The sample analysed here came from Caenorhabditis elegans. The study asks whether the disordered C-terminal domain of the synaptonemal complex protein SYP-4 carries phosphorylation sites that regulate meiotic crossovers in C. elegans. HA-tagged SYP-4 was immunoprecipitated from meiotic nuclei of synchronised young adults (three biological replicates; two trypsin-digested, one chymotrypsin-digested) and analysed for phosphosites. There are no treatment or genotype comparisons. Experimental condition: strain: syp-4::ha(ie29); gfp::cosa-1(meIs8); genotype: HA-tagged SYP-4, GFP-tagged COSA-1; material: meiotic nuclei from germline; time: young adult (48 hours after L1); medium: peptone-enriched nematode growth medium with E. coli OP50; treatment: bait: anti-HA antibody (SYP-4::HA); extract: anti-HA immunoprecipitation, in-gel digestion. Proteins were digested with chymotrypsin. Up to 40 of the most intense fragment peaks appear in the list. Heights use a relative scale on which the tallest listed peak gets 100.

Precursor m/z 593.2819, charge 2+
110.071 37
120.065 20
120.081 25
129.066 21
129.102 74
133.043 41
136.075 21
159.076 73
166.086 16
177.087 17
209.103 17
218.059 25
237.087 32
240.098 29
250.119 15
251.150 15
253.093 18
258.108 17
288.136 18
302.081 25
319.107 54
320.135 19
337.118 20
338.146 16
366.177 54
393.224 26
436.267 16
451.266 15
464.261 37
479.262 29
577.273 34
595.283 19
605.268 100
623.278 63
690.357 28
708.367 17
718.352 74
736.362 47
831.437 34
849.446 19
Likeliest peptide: EQLDHIIC(cam)GT (confidence 98%)
PTMs: carbamidomethylation on C8
Chemical formula: C49H80N14O18S
Theoretical neutral mass: 1184.5496 Da
Precursor error: -0.3 ppm
Backbone bonds with an ion: 6 of 9
From protein: Probable 3-ketoacyl-CoA thiolase (hadb-1, P34255)
Protein positions: 68-77
Taxon: Caenorhabditis elegans
Specificity: one end was not made by the enzyme
Stretches of unproven order: E1-Q2, L3-H5
Annotation:
y1 +T	120.065
y2 +G	177.087
y3 +C(cam)	337.118
b2 +EQ	258.108
b5 +LDH	623.278
b6 +I	736.362
b7 +I	849.446
y2-H2O	159.076
y3-H2O	319.107
b2-H2O	240.098
b5-H2O	605.268
b6-H2O	718.352
b7-H2O	831.437
a5	595.283
a6	708.367
internal-C(cam)G	218.059
internal-HI	251.150
internal-DH	253.093
internal-LDH	366.177
internal-LDHI	479.262
imm(H)	110.071
imm(C(cam))	133.043